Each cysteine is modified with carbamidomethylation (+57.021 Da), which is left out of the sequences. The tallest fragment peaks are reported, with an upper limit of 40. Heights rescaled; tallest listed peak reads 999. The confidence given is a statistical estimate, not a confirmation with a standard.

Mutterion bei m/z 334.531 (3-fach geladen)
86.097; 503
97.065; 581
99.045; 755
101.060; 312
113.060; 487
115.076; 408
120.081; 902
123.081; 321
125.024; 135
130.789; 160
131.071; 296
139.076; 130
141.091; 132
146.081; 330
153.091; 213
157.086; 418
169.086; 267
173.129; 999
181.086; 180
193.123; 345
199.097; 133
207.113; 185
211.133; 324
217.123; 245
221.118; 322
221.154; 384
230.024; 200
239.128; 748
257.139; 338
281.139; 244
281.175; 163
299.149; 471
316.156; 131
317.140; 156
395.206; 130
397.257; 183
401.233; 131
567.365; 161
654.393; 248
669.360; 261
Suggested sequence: SLFSAVHKI (confidence 0.99)
Modified residues: none
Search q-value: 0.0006
Protein: Erlin-2 (ERLIN2, O94905)
Residues: 18-26
Organism: Homo sapiens
Stretches of unproven order: S1-L2, A5-V6, H7-I9
Peak labels: 173.129 a2 | 120.081 immonium F | 86.097 immonium L/I | 654.393 y6 | 397.257 y3 | 567.365 y5 | 401.233 y7(2+) | 395.206 SAVH internal

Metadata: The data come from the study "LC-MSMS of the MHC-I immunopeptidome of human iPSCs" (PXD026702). The sample derives from Homo sapiens. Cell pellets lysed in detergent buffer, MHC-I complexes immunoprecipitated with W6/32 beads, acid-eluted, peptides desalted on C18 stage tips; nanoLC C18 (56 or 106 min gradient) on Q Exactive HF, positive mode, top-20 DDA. Experimental condition: strain: Fibro-iPSC; material: cells; treatment: interferon gamma; dose: 40 ng/mL; time: 72 hours; extract: MHC class I immunoprecipitation (W6/32). Proteolytic digestion was not part of the sample preparation. For these measurements the instrument was Q Exactive HF.